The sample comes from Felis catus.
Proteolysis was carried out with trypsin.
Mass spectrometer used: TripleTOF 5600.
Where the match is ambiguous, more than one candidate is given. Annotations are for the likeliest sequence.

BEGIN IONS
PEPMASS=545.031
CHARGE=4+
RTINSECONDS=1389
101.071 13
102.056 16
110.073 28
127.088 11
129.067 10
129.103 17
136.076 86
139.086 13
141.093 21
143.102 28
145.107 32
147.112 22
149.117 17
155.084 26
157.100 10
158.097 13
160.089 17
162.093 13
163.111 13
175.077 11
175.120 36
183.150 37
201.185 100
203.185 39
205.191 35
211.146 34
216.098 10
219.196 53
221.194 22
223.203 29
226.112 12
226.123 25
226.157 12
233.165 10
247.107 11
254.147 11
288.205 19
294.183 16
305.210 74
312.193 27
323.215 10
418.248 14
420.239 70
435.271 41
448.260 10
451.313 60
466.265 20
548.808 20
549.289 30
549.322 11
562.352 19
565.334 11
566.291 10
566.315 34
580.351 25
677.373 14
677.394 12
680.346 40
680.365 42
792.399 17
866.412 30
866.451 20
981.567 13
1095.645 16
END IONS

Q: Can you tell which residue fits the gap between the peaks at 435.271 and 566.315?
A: Here the gap is 131.044, a match for methionine (M) with its residue mass of 131.040.

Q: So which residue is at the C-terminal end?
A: That is arginine (R).

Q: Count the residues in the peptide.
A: 13 residues long.

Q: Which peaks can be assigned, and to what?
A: 175.120 y1 +R | 288.205 y2 +L | 435.271 y3 +F | 566.315 y4 +M | 680.346 y5 +N | 866.412 y7 +GE | 420.239 b1 +(itraq8)-D | 549.289 b2 +E | 981.567 b3 +K(itraq8) | 548.808 b4²⁺ +D | 418.248 y3-NH3 | 677.373 internal-EK(itraq8)D | 101.071 imm(Q) | 102.056 imm(E) | 305.210 tag ion

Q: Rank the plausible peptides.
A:
1) (itraq8)-DEK(itraq8)DSQGENMFLR (99%)

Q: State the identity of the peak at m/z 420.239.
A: Peak m/z 420.239 -> b1: the first residue (D), charge 1+.

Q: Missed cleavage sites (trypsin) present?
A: 1 missed, following K3.

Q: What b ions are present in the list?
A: b1, b2, b3 and b4.

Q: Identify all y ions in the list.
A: y1, y2, y3, y4, y5 and y7.